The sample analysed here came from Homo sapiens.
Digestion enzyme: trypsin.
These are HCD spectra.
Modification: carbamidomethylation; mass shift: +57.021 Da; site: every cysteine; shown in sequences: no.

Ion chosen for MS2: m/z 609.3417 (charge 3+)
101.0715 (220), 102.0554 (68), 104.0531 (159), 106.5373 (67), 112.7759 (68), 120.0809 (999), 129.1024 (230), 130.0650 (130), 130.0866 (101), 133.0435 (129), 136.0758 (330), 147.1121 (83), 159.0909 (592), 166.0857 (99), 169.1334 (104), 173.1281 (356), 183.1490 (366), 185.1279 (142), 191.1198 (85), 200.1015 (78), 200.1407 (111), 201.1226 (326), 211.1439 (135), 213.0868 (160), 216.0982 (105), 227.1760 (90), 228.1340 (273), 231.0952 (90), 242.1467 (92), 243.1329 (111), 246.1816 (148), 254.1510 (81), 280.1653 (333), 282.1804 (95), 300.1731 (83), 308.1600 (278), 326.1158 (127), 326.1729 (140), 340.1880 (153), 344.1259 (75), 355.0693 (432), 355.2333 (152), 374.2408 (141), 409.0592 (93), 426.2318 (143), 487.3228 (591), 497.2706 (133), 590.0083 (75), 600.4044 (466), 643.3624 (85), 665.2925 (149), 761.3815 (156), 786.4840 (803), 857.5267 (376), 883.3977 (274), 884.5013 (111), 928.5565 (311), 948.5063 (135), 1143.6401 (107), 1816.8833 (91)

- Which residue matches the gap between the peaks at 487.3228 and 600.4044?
  The gap is 113.0816, which matches leucine or isoleucine (L/I), residue mass 113.0841.

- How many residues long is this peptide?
  It has 16 residues.

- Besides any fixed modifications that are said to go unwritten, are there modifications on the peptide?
  Negative.

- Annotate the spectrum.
  immonium Q (101.0715); a1 (102.0554); y1-H2O (129.1024); y1-NH3 (130.0866); y1 (147.1121); immonium W (159.0909); b2-H2O (213.0868); b2 (231.0952); y2 (246.1816); b3-H2O (326.1729); int LEP (340.1880); int LLQ (355.2333); y3 (374.2408); int PLSQ (426.2318); y4 (487.3228); int PLSQA (497.2706); y5 (600.4044); y6 (786.4840); y7 (857.5267); y8 (928.5565); y10 (1143.6401)

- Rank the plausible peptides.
  ETLEPLSQAAWLLQVK
Reliability: 0.99
Next best: none found

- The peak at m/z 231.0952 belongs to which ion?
  The peak at m/z 231.0952 belongs to b2, i.e. the first 2 residues (ET), charge 1+.

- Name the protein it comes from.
  Unconventional myosin-Vc (MYO5C, Q9NQX4), residues 1629 to 1644.

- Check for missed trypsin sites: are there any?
  There are none.

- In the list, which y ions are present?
  y1, y2, y3, y4, y5, y6, y7, y8 and y10.